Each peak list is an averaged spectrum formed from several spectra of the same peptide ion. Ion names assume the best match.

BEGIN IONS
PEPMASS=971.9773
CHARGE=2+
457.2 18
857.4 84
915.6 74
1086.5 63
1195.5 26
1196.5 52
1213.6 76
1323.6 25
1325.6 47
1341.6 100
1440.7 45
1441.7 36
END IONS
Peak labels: {"y8": 857.4, "y16^2": 915.6, "b9": 1086.5, "y11-18": 1195.5, "y11": 1213.6, "y12-18": 1323.6, "y12": 1341.6, "y13": 1440.7, "y13 iso1": 1441.7}
Interpretation: LC[Carbamidomethyl]QTVQQDIMHSGVQAK
How sure: strong
Share of listed intensity explained: 82%; Cleavages seen: 5 of 16; Stretches of unproven order: C2-T4, Q7-I9, M10-K17

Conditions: Sample source (organism): Zea mays. How were the ions fragmented? By HCD. Fragment m/z values are accurate only to about 0.5.